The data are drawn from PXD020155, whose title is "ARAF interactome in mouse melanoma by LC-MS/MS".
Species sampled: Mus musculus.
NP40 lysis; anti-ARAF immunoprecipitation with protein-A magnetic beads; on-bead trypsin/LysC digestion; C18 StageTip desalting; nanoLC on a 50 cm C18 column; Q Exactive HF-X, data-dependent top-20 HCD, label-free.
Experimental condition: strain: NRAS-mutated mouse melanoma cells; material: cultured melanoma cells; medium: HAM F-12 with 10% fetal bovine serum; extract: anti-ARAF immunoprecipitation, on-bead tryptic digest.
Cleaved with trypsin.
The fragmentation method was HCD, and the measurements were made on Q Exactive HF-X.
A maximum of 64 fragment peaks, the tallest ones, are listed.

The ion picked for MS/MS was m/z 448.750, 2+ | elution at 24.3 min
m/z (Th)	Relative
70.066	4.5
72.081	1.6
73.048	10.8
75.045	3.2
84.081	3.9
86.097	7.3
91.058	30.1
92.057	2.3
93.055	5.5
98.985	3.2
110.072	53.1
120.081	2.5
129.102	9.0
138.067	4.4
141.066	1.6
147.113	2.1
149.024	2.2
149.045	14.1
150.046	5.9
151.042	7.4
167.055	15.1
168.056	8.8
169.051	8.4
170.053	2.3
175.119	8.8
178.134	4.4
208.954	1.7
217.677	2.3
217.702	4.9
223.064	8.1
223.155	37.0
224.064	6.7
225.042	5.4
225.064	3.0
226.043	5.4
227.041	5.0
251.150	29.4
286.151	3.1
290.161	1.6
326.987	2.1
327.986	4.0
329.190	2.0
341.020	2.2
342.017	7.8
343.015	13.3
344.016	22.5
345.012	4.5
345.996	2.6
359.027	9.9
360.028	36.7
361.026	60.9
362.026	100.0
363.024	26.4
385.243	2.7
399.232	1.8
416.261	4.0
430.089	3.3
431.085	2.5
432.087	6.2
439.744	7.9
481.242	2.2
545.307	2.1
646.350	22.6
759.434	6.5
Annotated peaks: 175.119: y1+ +R; 416.261: y3+ +LQ; 545.307: y4+ +E; 646.350: y5+ +T; 759.434: y6+ +L; 251.150: b2+ +HL; 481.242: b4+ +TE; 286.151: y2-NH3+; 399.232: y3-NH3+; 223.155: a2+; 439.744: prec-H2O++; 86.097: immonium L/I; 110.072: immonium H
Sequence: HLTELQR 85%
Modifications: none | Share of listed intensity explained: 27% | Backbone bonds with an ion: 5 of 6 | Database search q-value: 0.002 | From protein: 2-oxoglutarate dehydrogenase complex component E1 (Ogdh, Q60597) | Residues: 1002-1008 | Observed mass: 895.485 Da